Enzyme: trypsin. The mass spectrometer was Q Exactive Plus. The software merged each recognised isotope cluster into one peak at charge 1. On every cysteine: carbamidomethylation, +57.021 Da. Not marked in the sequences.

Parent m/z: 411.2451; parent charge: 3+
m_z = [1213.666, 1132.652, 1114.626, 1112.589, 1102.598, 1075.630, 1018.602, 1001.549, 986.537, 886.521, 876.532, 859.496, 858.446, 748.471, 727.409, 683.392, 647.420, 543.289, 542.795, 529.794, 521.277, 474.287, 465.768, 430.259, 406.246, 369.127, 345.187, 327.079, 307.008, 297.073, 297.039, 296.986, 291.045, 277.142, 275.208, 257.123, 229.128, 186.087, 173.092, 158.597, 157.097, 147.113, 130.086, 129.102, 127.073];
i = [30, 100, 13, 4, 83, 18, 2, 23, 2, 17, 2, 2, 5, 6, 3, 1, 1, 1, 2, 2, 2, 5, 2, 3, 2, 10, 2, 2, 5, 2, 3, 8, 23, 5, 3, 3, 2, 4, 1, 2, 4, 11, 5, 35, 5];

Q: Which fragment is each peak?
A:
- y(1) +K, 147.113
- y(2) +K, 275.208
- y(3) +M, 406.246
- y(5) +KI, 647.420
- y(6) +T, 748.471
- y(7) +Q, 876.532
- y(8) 2+ +A, 474.287
- y(9) +A, 1018.602
- y(10) +G, 1075.630
- y(11) +G, 1132.652
- b(2) +VG, 157.097
- y(1)-NH3, 130.086
- y(7)-NH3, 859.496
- y(7)-NH3 2+, 430.259
- y(8)-NH3 2+, 465.768
- y(11)-H2O, 1114.626
- a(2), 129.102
- int. GGA, 186.087
- int. GGAA, 257.123

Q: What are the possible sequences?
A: VGGAAQTKIMKK
Assignment confidence: almost certain, 99%